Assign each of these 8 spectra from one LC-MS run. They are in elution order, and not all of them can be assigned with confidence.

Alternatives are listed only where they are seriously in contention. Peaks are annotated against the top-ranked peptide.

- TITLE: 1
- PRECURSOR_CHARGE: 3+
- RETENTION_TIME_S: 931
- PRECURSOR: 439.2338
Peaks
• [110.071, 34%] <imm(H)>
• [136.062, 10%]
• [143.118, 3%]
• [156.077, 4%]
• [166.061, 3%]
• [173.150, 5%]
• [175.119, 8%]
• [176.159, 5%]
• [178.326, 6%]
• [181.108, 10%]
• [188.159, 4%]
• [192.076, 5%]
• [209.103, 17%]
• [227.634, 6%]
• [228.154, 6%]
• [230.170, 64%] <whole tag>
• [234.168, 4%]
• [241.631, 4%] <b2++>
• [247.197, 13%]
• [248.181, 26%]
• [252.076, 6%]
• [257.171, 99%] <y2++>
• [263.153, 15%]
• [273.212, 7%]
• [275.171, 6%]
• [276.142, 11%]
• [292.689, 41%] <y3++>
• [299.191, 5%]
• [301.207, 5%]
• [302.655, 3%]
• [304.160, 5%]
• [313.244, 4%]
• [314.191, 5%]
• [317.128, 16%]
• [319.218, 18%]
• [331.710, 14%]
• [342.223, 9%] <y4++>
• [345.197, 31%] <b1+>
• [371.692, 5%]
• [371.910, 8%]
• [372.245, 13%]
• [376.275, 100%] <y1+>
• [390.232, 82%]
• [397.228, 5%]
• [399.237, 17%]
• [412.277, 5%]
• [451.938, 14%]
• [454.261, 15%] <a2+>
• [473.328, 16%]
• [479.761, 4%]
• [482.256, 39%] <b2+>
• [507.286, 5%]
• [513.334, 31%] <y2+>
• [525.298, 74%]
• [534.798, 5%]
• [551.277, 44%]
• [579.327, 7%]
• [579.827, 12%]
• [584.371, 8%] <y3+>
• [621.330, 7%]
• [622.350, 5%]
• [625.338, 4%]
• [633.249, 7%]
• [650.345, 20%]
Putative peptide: [TMT6plex]-DHC[Methylthio]VAHK[TMT6plex] at M+2
How sure: confident
Also possible: n/a
Modified residues: a TMT 6/10/11-plex tag on the N-terminus, methylthio (MMTS) blocking on C3 and a TMT 6/10/11-plex tag on K7
Formula: C50[13C]8H94N14[15N]2O14S2
Calculated monoisotopic mass: 1312.6786 Da

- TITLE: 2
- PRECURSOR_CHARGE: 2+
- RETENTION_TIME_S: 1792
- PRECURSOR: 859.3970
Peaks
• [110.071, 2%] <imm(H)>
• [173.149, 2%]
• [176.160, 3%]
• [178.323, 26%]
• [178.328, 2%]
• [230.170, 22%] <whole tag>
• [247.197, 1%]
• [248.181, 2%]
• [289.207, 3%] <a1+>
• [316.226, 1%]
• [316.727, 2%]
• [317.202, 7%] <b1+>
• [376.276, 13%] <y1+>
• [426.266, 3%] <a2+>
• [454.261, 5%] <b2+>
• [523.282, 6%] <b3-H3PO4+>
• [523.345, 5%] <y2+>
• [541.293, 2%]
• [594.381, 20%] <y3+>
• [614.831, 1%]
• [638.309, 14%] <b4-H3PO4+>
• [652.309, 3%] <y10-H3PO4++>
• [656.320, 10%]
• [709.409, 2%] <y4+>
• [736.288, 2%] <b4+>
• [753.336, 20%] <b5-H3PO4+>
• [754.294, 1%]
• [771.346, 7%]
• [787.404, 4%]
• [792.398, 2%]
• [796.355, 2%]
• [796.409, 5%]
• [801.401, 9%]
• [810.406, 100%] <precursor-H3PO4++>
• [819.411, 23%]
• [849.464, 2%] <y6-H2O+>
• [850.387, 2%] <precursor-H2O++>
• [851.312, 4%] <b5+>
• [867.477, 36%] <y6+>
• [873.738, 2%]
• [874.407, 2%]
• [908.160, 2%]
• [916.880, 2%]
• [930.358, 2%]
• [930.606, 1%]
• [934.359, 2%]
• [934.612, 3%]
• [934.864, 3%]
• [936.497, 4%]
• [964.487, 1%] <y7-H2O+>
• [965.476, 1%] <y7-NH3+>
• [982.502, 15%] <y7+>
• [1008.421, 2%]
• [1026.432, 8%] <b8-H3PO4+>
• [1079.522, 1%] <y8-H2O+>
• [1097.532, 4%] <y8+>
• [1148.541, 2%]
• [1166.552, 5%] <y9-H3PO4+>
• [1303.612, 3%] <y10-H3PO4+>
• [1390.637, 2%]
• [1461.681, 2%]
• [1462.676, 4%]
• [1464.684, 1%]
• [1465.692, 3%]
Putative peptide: [TMT6plex]-SHS[Phospho]DN[Deamidated]GTDAFK[TMT6plex]
How sure: probable
Also possible: n/a
Modified residues: a TMT 6/10/11-plex tag on the N-terminus, phosphorylation on S3, deamidation on N5 and a TMT 6/10/11-plex tag on K11
Formula: C64[13C]8H111N16[15N]2O28P
Calculated monoisotopic mass: 1716.7762 Da

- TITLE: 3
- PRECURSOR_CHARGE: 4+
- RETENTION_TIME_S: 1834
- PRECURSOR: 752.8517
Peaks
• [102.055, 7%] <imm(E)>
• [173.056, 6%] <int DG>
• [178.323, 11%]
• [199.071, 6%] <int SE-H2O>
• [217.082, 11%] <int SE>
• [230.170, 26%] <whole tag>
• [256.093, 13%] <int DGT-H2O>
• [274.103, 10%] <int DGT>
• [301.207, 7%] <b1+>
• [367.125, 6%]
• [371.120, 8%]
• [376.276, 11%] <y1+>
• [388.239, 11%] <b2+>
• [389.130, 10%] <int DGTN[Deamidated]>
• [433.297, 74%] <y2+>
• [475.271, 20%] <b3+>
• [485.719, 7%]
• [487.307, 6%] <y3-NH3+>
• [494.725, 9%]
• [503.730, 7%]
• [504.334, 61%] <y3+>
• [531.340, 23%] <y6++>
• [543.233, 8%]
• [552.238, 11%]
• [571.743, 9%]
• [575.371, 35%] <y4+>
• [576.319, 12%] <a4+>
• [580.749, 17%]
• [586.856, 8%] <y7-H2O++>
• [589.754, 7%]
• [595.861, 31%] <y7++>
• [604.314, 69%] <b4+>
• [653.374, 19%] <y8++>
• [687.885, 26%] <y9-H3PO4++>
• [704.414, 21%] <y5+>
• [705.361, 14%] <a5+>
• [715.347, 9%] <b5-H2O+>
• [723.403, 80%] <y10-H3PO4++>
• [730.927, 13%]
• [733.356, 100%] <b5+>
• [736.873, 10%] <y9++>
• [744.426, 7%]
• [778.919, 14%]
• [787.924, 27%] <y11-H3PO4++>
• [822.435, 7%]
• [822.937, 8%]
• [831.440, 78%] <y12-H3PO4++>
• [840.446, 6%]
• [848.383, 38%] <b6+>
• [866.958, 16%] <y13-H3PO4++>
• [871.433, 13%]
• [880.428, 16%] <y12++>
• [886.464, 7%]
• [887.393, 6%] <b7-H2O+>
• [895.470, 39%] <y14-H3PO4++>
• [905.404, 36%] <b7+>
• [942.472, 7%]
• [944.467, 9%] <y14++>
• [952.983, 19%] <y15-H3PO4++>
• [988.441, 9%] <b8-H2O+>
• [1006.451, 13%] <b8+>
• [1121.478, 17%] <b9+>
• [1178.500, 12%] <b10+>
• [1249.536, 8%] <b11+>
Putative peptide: [TMT6plex]-ASSEEDGTN[Deamidated]GASEAS[Phospho]DEK[TMT6plex]EAAGK[TMT6plex]
How sure: probable
Also possible: n/a
Modified residues: a TMT 6/10/11-plex tag on the N-terminus, deamidation on N9, phosphorylation on S15, a TMT 6/10/11-plex tag on K18 and a TMT 6/10/11-plex tag on K23
Formula: C110[13C]12H198N28[15N]3O54P
Calculated monoisotopic mass: 3007.3752 Da

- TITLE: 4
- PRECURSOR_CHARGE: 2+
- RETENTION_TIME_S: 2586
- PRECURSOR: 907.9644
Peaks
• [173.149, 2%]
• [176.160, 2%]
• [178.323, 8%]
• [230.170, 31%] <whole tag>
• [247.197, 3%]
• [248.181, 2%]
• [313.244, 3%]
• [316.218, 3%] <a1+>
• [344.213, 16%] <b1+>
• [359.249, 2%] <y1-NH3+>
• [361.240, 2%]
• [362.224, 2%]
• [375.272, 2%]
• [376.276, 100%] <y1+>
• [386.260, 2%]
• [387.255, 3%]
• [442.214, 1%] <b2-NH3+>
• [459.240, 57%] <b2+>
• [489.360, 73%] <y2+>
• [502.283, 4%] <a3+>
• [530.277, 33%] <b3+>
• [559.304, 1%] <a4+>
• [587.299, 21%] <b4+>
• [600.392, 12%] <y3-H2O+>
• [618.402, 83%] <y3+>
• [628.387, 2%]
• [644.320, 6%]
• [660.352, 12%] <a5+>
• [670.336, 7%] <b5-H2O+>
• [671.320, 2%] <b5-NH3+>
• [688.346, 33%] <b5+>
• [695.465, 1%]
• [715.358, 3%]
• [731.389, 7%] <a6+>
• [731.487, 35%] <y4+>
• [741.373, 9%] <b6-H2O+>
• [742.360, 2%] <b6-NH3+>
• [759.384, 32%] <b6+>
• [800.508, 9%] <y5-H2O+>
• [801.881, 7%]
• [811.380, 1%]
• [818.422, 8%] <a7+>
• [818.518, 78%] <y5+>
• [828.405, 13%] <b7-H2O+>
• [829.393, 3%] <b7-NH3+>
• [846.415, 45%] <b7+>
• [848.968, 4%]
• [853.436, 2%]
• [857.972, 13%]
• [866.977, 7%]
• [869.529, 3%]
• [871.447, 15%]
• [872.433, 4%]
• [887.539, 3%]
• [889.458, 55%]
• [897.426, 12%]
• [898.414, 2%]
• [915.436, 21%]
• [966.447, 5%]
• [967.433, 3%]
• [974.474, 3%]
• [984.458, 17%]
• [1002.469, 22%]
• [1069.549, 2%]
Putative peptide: [TMT6plex]-NDAGTASC[Methylthio]SIELK[TMT6plex] at M+2
How sure: confident
Also possible: n/a
Modified residues: a TMT 6/10/11-plex tag on the N-terminus, methylthio (MMTS) blocking on C8 and a TMT 6/10/11-plex tag on K13
Formula: C69[13C]8H131N17[15N]2O26S2
Calculated monoisotopic mass: 1811.9163 Da

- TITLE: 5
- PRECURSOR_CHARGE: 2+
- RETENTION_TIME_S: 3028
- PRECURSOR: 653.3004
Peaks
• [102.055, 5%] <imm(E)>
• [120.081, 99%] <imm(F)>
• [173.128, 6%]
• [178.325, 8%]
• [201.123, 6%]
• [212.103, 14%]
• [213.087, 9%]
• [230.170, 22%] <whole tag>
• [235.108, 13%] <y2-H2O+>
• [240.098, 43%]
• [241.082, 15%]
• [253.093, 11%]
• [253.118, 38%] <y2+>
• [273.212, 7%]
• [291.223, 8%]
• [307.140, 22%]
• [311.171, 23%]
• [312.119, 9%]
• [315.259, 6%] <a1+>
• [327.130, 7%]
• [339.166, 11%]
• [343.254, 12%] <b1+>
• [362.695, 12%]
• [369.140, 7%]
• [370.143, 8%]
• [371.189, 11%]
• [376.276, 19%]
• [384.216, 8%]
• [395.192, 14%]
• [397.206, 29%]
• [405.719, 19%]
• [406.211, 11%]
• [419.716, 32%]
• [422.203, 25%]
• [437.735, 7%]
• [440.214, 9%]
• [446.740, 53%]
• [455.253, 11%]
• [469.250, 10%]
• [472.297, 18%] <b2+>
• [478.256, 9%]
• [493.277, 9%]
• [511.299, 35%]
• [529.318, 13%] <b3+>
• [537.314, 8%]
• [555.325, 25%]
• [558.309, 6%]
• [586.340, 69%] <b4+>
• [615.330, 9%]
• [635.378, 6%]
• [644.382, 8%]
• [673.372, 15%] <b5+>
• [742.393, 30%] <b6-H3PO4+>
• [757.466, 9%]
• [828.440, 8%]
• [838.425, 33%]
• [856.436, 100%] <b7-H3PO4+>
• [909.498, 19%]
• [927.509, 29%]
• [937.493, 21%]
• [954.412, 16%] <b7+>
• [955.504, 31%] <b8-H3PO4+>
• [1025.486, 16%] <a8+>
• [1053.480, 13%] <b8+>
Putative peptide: [TMT6plex]-IEGGSS[Phospho]NVFS
How sure: confident
Also possible: n/a
Modified residues: a TMT 6/10/11-plex tag on the N-terminus and phosphorylation on S6
Formula: C50[13C]4H86N12[15N]O22P
Calculated monoisotopic mass: 1304.5853 Da

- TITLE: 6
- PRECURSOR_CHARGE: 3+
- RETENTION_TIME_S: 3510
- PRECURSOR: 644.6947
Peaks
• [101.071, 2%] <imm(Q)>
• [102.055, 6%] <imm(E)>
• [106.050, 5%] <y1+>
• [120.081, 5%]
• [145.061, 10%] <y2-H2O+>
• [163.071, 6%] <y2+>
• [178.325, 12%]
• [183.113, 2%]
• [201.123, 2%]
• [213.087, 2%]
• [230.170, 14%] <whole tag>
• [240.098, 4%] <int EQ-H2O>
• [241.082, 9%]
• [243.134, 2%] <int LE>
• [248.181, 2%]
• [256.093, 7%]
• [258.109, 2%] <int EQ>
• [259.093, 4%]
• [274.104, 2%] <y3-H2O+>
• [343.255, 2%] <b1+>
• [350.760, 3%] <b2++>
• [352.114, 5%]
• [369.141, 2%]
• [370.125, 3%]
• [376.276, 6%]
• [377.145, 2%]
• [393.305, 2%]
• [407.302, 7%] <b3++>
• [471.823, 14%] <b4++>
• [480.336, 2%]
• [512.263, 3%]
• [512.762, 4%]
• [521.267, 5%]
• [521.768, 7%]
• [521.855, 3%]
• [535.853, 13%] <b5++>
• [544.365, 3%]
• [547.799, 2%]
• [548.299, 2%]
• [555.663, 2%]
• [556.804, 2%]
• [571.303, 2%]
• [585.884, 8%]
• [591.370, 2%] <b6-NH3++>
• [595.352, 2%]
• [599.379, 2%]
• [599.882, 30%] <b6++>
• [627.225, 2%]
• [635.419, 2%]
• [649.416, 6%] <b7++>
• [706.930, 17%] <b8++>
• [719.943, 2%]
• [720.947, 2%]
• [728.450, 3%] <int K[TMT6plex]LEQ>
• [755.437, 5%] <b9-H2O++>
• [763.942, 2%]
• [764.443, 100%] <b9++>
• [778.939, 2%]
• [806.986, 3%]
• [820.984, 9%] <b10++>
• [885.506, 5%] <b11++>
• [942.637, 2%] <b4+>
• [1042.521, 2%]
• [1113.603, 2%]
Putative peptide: [TMT6plex]-IK[TMT6plex]LEQQVDDLEGS
How sure: confident
Also possible: n/a
Modified residues: a TMT 6/10/11-plex tag on the N-terminus and a TMT 6/10/11-plex tag on K2
Formula: C78[13C]8H144N18[15N]2O29
Calculated monoisotopic mass: 1931.0617 Da

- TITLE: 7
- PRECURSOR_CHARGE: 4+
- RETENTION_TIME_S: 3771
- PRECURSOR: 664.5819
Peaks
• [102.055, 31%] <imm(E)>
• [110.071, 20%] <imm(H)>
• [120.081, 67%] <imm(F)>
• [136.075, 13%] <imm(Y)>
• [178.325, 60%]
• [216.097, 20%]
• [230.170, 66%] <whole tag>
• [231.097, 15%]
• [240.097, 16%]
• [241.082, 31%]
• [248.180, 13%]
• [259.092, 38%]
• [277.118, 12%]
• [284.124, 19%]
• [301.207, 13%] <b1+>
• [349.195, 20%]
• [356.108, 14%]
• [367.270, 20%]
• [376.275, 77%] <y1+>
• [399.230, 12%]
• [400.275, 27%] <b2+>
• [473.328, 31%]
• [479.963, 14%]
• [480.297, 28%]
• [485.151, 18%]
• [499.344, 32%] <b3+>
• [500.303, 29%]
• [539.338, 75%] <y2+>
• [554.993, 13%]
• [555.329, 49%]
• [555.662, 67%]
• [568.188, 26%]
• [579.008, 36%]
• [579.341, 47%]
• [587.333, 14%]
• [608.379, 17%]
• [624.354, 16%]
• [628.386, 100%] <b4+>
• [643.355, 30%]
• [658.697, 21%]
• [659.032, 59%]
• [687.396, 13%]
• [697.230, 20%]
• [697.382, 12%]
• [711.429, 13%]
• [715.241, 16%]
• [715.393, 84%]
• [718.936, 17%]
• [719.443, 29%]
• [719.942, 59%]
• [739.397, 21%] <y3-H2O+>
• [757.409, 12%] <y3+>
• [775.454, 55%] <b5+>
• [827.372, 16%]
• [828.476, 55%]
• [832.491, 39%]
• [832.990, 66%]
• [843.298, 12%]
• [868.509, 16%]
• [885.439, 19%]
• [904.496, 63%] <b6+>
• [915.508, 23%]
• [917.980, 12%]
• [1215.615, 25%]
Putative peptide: [TMT6plex]-AVVEFEVNEDDVDAHW[Dioxidation]YK[TMT6plex]
How sure: probable
Also possible: n/a
Modified residues: a TMT 6/10/11-plex tag on the N-terminus, dioxidation on W16 and a TMT 6/10/11-plex tag on K18
Formula: C114[13C]8H177N25[15N]2O39
Calculated monoisotopic mass: 2654.2906 Da

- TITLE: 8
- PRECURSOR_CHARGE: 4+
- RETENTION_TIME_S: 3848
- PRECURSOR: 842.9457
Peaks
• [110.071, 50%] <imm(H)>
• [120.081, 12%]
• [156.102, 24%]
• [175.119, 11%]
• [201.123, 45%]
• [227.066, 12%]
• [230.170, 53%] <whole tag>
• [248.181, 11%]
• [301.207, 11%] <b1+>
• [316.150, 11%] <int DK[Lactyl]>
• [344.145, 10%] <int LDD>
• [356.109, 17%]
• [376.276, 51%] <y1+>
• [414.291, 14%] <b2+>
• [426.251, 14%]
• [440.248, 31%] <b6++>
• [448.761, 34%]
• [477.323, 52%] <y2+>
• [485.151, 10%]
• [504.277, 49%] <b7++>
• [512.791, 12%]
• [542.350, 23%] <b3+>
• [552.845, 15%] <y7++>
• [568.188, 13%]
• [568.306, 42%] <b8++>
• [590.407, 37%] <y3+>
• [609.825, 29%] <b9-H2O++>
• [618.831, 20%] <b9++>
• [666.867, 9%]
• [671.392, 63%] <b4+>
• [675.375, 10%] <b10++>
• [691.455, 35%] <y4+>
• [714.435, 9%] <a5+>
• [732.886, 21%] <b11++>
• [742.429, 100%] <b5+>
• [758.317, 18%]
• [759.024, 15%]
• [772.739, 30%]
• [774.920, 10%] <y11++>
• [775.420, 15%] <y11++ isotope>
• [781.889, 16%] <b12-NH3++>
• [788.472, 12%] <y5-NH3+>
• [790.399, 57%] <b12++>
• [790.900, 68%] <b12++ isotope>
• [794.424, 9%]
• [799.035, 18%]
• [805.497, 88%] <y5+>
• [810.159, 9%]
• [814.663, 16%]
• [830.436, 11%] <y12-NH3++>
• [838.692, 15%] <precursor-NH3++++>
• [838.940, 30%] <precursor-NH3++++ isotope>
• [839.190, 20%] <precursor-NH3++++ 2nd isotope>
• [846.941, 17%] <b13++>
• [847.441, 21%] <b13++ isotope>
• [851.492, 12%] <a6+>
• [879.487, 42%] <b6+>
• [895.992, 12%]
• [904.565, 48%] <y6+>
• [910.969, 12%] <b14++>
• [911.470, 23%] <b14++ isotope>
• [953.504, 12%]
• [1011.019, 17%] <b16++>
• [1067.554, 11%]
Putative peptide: [TMT6plex]-ALQEAHQQTLDDLQAEEDK[Lactyl]VNTLTK[TMT6plex]
How sure: likely
Also possible: n/a

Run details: The sample derives from Mus musculus. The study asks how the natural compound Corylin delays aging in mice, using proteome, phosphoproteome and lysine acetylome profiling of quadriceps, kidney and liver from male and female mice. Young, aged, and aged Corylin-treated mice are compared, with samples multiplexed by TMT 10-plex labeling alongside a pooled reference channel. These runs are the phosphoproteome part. Experimental condition: strain: C57BL/6J; material: quadriceps muscle; extract: TiO2 phosphopeptide enrichment (acetyl-lysine flow-through); sex: male; mixed groups: young, aged, aged + Corylin, pooled reference. The enzyme used for digestion was trypsin. Acquisition instrument: Orbitrap Fusion Lumos.